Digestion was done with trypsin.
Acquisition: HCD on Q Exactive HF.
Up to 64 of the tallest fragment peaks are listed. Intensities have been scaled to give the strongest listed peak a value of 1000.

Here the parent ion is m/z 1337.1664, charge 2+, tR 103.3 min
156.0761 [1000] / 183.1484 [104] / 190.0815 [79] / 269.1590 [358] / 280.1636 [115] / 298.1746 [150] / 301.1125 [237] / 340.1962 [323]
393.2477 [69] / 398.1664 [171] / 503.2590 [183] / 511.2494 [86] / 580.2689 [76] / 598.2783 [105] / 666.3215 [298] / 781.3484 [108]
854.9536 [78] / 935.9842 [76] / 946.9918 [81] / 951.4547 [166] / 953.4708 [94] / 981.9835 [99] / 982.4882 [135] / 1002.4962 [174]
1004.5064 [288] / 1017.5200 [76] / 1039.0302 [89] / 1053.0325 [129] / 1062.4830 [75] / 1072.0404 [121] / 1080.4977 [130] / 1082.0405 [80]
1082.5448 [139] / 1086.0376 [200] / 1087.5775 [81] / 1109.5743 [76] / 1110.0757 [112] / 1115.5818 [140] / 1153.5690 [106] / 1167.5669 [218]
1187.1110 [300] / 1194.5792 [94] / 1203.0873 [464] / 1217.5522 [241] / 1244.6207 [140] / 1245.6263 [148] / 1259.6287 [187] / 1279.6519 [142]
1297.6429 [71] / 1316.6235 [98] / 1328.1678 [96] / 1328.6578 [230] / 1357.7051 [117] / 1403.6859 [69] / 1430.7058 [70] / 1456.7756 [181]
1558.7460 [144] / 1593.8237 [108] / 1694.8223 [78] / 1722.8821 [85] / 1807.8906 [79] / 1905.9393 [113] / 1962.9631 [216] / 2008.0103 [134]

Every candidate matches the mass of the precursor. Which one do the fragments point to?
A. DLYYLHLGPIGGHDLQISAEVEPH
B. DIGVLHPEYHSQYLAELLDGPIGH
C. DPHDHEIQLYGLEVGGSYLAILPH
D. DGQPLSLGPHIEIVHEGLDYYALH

D = DGQPLSLGPHIEIVHEGLDYYALH. Ion types: b and y; matched: 3 for A, 4 for B, 3 for C and 36 for D.

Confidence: very high
Annotation:
156.08  y1
269.16  y2
280.16  int. PLS-H2O
298.17  int. PLS
301.11  b3
340.20  y3
398.17  b4
503.26  y4
511.25  b5
580.27  b6-H2O
598.28  b6
666.32  y5
781.35  y6
946.99  b18^2+
951.45  y8
953.47  y16^2+
981.98  y17^2+
982.49  y17^2+ isotope
1002.50  b10
1004.51  b19^2+
1062.48  y9-H2O
1080.50  y9
1082.04  y19^2+
1082.54  y19^2+ isotope
1086.04  b20^2+
1087.58  a11
1115.58  b11
1167.57  b21^2+
1187.11  y21^2+
1194.58  b22-NH3^2+
1203.09  b22^2+
1217.55  y10
1244.62  b12
1245.63  b12 isotope
1259.63  b23^2+
1279.65  y23^2+
1316.62  y11
1328.17  p-H2O^2+
1328.66  p-NH3^2+
1357.71  b13
1456.78  b14
1558.75  y13
1593.82  b15
1722.88  b16
1905.94  y16
1962.96  y17
2008.01  b19